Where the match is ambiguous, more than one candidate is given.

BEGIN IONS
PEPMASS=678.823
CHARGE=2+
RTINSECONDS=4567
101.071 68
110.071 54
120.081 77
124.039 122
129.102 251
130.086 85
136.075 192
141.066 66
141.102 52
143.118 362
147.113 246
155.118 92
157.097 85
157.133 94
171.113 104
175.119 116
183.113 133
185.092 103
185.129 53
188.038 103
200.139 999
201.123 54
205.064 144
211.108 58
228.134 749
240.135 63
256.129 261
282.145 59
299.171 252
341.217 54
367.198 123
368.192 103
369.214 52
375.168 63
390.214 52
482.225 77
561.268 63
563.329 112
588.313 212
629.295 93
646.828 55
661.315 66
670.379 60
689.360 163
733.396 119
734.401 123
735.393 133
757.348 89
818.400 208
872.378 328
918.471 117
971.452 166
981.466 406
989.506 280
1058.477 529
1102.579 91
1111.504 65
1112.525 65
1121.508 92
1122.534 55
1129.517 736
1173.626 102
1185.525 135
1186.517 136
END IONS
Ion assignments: 147.113 = y(1) +K, 367.198 = y(3) +GY, 482.225 = y(4) +D, 629.295 = y(5) +F, 757.348 = y(6) +Q, 872.378 = y(7) +D, 971.452 = y(8) +V, 1058.477 = y(9) +S, 1129.517 = y(10) +A, 228.134 = b(2) +NL, 299.171 = b(3) +A, 129.102 = y(1)-H2O, 130.086 = y(1)-NH3, 1111.504 = y(10)-H2O, 211.108 = b(2)-NH3, 282.145 = b(3)-NH3, 368.192 = b(4)-H2O, 200.139 = a(2), 157.133 = internal LA-CO, 185.129 = internal LA, 101.071 = imm Q, 120.081 = imm F, 136.075 = imm Y
Proposed sequence: NLASVDQFDGYK
Est. probability: 0.99
Other contenders: none found
Monoisotopic mass: 1355.6357 Da
Intensity explained: 53%
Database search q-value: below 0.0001
Species: Rhizobium johnstonii
Neutral mass: 1355.631 Da

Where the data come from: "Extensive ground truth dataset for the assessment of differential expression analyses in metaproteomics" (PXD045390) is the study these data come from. Proteolytic enzyme: trypsin. MS2 spectra: HCD, acquired on Orbitrap Exploris 480.